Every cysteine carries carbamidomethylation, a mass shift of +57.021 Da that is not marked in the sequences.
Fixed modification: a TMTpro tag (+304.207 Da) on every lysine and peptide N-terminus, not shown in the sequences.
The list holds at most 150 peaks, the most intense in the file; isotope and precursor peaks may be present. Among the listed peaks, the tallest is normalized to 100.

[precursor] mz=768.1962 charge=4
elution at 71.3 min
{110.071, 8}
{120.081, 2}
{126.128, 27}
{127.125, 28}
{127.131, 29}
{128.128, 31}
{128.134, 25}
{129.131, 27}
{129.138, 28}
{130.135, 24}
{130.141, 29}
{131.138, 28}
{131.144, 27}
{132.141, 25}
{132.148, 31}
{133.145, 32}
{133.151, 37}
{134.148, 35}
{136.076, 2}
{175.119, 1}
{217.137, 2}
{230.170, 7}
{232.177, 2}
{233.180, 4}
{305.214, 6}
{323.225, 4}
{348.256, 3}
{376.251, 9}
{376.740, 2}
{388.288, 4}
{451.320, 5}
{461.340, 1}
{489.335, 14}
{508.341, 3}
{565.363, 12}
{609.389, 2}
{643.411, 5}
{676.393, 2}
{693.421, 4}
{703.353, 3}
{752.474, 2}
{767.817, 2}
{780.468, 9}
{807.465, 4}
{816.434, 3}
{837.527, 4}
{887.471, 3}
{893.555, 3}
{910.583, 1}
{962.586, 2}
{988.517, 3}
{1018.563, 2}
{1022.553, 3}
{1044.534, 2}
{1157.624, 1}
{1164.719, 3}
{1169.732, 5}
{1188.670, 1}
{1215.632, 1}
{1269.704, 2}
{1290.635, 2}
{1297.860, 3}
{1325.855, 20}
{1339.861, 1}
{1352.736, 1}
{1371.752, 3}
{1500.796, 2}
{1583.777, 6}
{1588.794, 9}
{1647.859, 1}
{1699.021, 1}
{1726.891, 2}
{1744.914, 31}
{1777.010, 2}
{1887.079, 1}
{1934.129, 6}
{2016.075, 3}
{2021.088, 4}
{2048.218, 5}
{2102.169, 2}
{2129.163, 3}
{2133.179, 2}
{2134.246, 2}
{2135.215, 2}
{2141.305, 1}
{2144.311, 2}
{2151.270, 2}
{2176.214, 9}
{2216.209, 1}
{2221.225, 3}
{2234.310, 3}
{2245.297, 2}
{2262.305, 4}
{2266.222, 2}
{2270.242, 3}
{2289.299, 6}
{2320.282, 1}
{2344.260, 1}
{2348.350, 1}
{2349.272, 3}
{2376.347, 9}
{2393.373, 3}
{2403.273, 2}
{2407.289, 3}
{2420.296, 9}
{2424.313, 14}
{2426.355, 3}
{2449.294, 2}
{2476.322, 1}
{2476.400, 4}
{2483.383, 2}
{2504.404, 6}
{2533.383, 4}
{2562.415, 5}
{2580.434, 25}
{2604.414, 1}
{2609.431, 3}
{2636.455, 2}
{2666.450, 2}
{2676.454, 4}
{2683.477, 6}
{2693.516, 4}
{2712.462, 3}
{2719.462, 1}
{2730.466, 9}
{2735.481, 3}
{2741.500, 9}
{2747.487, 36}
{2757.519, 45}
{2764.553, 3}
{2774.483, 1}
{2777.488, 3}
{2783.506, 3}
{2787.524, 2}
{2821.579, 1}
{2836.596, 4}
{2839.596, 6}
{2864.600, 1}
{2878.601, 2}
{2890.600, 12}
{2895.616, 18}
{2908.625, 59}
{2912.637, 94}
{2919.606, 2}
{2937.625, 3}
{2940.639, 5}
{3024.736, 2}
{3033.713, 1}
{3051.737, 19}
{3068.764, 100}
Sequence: ALPGHLKPFETLLSQNQGGK with a sodium ion in place of a proton (+21.982 Da) (unlocalised)
Est. probability: 90%
Other candidates: none close
Precursor neutral mass: 3068.756 Da
Peak identities: y(1) = 451.320, y(2) = 508.341, y(3) = 565.363, y(4) = 693.421, y(5) = 807.465, y(7) = 1022.553, y(11) = 1500.796, y(12) = 1647.859, y(13) = 1744.914, b(1) = 376.251, b(2) = 489.335, b(4) = 643.411, b(5) = 780.468, b(6) = 893.555, b(7) = 1325.855, b(13) = 2048.218, b(18) = 2562.415, y(4)-NH3 = 676.393, y(13)-H2O = 1726.891, b(15)-H2O = 2245.297, a(1) = 348.256, a(2) = 461.340, a(5) = 752.474, a(7) = 1297.860, Imm-H = 110.071, Imm-F = 120.081, intact tag = 305.214, reporter = 126.128, reporter = 127.125, reporter = 127.131, reporter = 128.128, reporter = 128.134, reporter = 129.131, reporter = 129.138, reporter = 130.135, reporter = 130.141, reporter = 131.138, reporter = 131.144, reporter = 132.141, reporter = 132.148, reporter = 133.145, reporter = 133.151, reporter = 134.148

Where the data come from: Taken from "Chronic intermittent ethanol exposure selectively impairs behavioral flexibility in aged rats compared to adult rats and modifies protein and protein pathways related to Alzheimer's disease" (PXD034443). Derived from Rattus norvegicus. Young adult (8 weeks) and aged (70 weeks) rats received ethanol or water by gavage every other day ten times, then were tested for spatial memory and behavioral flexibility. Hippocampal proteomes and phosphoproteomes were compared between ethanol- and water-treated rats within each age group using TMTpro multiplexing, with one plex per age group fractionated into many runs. Conditions of this sample: material: hippocampus; time: young adult (8 weeks old at start); tmt mix: ethanol gavage and water gavage rats; fraction: 21. The protease used was trypsin. Spectra were acquired on Q Exactive HF.